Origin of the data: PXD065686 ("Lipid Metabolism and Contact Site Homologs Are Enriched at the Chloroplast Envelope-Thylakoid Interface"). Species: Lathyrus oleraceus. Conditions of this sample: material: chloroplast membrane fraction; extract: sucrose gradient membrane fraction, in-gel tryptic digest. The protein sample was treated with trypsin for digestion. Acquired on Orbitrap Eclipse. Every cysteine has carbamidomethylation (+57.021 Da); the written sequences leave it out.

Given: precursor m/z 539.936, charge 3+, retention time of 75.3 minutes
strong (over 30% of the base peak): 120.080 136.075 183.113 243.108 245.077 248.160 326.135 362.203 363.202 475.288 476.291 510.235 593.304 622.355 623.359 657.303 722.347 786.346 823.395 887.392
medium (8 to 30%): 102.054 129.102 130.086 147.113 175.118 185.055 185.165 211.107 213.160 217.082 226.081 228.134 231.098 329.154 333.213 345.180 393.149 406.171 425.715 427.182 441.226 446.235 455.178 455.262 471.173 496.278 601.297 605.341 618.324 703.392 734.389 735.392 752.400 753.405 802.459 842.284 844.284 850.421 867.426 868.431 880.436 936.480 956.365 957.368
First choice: VLNQYLTEFM[+15.9949]STR, firm
Modifications: oxidation on M10; Calculated monoisotopic mass: 1616.7868 Da; Matched intensity: 40%; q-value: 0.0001; Protein: PsbP domain-containing protein 1 (KIW84_030677, A0A9D5AUA0); Organism: Pisum sativum; Measured neutral mass: 1616.786 Da
Peak identities: 102.054 E immonium, 120.080 F immonium, 136.075 Y immonium, 175.118 y1, 185.165 a2, 213.160 b2, 329.154 y5²⁺, 363.202 y3, 406.171 internal NQY, 446.235 y4-CH4SO, 455.262 b4, 510.235 y4, 593.304 y5-CH4SO, 601.297 b5-NH3, 618.324 b5, 657.303 y5, 722.347 y6-CH4SO, 786.346 y6, 823.395 y7-CH4SO, 887.392 y7, 936.480 y8-CH4SO